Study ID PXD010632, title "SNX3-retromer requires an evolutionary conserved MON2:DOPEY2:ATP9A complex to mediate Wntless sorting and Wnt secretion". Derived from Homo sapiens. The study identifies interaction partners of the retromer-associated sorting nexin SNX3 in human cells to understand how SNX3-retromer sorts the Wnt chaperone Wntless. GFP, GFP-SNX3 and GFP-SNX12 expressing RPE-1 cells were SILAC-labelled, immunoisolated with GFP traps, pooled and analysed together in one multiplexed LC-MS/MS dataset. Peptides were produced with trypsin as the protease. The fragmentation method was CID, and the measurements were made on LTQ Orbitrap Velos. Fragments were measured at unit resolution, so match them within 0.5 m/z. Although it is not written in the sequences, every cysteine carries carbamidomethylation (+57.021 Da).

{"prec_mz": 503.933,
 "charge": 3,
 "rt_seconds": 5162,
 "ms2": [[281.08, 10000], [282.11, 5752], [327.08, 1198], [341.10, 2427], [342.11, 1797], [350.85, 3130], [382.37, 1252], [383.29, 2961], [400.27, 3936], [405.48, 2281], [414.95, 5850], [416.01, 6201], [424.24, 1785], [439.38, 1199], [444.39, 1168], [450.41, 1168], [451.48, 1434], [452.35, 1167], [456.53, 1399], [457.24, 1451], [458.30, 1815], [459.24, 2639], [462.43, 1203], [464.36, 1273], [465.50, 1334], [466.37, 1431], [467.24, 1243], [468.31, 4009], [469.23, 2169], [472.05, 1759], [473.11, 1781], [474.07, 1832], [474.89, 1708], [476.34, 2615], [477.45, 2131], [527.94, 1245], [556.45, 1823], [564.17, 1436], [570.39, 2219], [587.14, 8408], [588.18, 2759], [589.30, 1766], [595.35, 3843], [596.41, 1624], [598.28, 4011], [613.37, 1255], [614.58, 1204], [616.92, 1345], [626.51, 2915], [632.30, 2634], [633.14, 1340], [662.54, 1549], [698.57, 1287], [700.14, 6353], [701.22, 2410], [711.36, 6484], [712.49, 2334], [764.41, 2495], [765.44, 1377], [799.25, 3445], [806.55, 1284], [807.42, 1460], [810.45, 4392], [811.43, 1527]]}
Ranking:
* HGDNYLVLNLSEK[Label:13C(6)15N(2)] (prob. 99%)
Chemical formula: C60[13C]6H104N16[15N]2O22 | Share of listed intensity explained: 32% | Cleavages seen: 5 of 12 | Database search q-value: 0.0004 | Protein match: Tensin-3 (TNS3, Q68CZ2) | Residues: 45-57 | Residues whose order the peaks leave open: H1-Y5, N9-L10, S11-K13
Explained peaks:
350.85,b6^2+
400.27,b7^2+
462.43,y8^2+
570.39,b10^2+
587.14,b5
588.18,b5 iso1
598.28,y5
700.14,b6
701.22,b6 iso1
711.36,y6
712.49,y6 iso1
799.25,b7
810.45,y7
811.43,y7 iso1